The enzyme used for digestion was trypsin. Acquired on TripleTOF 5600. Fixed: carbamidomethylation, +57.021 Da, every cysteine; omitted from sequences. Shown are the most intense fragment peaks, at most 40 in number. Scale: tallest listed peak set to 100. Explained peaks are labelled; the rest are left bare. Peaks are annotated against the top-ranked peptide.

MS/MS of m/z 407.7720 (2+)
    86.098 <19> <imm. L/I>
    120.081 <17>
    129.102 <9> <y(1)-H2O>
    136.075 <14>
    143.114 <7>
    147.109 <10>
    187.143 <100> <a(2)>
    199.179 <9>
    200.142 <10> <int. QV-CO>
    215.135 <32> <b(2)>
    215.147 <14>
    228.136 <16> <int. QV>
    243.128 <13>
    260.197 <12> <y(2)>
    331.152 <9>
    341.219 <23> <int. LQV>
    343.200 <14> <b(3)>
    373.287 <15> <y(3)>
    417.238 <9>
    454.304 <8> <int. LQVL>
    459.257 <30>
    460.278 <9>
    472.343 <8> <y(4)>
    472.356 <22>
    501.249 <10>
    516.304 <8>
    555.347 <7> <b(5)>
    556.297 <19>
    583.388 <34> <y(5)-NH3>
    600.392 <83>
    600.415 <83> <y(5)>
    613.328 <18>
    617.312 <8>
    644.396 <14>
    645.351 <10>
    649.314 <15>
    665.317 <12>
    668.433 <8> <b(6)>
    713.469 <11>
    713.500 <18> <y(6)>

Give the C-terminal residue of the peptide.
Lysine (K).

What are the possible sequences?
TLQVLIK
Confidence in the match: strong
Other contenders: TIQVILK, very weak
I/L variants: identical fragment masses.